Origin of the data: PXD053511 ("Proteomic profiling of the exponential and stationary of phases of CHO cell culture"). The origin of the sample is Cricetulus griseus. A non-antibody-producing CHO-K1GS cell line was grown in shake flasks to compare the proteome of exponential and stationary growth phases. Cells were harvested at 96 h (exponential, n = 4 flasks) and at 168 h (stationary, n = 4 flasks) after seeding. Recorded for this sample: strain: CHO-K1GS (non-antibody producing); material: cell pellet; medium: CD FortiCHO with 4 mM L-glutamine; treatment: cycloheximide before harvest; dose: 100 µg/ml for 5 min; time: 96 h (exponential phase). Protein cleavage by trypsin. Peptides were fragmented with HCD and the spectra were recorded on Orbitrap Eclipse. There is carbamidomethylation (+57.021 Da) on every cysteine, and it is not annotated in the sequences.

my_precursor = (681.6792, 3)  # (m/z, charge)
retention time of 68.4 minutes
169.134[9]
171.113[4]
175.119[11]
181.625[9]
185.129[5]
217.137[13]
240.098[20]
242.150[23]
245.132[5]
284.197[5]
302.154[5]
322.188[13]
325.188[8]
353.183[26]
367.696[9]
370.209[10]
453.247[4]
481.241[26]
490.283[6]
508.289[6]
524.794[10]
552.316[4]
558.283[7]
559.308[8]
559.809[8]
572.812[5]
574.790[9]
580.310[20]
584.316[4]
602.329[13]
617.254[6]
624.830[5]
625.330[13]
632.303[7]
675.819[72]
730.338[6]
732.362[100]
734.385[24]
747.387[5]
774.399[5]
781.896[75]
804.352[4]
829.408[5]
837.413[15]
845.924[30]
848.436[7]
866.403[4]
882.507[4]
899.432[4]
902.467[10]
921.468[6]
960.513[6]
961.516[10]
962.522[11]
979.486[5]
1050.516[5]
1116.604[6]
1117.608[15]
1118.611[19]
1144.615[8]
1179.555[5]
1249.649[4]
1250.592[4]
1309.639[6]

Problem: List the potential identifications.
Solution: [Gln->pyro-Glu]-QQLQVISDREEPEVAYR (99%)

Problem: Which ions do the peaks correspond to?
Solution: y1 = 175.119, y4 = 508.289, y6 = 734.385, y6(2+) = 367.696, y9(2+) = 574.790, y10(2+) = 632.303, y11(2+) = 675.819, y12(2+) = 732.362, y13(2+) = 781.896, y14(2+) = 845.924, y15(2+) = 902.467, b2 = 240.098, b3 = 353.183, b4 = 481.241, b5 = 580.310, b11 = 1309.639, y14-17(2+) = 837.413, a3 = 325.188, a4 = 453.247, a5 = 552.316, internal VA = 171.113, internal QL = 242.150, internal QLQ = 370.209

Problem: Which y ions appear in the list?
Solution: y1, y4, y6, y9, y10, y11, y12, y13, y14 and y15.

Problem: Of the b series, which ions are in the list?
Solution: b2, b3, b4, b5 and b11.